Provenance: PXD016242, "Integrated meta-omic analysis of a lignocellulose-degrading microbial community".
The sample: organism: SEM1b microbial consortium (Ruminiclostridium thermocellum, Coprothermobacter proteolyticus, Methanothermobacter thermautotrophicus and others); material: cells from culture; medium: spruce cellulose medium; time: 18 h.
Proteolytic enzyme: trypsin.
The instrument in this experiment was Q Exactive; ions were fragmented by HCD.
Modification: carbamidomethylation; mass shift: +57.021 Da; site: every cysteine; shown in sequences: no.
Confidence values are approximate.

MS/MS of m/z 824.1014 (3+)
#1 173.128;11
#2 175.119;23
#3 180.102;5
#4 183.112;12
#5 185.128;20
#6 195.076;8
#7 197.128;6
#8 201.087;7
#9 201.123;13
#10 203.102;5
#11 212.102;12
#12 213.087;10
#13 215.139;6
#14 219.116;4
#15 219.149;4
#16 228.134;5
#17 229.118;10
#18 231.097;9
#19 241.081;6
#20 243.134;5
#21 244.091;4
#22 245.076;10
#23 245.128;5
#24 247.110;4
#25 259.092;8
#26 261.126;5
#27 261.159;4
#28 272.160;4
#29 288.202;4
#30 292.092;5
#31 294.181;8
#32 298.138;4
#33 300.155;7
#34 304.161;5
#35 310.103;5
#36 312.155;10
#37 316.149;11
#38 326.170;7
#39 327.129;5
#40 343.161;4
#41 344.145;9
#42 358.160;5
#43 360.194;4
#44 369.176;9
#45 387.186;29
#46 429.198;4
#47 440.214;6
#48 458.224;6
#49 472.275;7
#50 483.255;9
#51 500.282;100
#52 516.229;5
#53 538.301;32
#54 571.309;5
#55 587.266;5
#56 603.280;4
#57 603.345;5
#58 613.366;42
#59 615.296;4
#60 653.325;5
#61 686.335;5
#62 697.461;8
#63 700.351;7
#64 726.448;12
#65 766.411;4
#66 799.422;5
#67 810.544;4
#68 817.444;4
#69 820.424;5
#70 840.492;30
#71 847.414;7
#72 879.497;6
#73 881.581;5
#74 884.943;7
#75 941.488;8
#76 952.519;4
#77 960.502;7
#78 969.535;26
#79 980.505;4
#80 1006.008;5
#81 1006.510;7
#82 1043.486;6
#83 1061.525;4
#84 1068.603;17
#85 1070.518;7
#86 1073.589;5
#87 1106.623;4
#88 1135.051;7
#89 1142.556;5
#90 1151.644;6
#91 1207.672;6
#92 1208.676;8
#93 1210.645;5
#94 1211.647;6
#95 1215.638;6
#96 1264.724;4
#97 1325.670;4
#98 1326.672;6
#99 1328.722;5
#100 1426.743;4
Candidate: AISDIAEVEDVLM(ox)VENIIPVER
Confidence: probable
Close rivals: n/a
Molecular formula: C107H180N26O38S; Error: +6.1 ppm; Bond coverage: 17 of 21; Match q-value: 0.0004; Protein's organism: Acetivibrio thermocellus; Observed mass: 2469.282 Da
Peak labels:
173.128	IS-CO internal
175.119	y1
183.112	IS-H2O internal
185.128	b2
197.128	PV internal
201.087	AE internal
201.123	IS internal
219.116	M(ox)V-CO internal
228.134	NI internal
229.118	DI internal
244.091	EN internal
245.076	ED internal
247.110	M(ox)V internal
261.126	LM(ox) internal
272.160	b3
298.138	ISD-H2O internal
300.155	DIA internal
304.161	y2
316.149	ISD internal
326.170	PVE internal
343.161	VEN internal
344.145	VED internal
358.160	EVE internal
360.194	VLM(ox) internal
369.176	b4-H2O
387.186	b4
429.198	DIAE internal
483.255	y4-NH3
500.282	y4
571.309	b6
613.366	y5
700.351	b7
726.448	y6
799.422	b8
840.492	y7
941.488	y16-H2O++
969.535	y8
1043.486	b10
1068.603	y9
1142.556	b11
1151.644	y10-CH4SO
1215.638	y10
1264.724	y11-CH4SO
1328.722	y11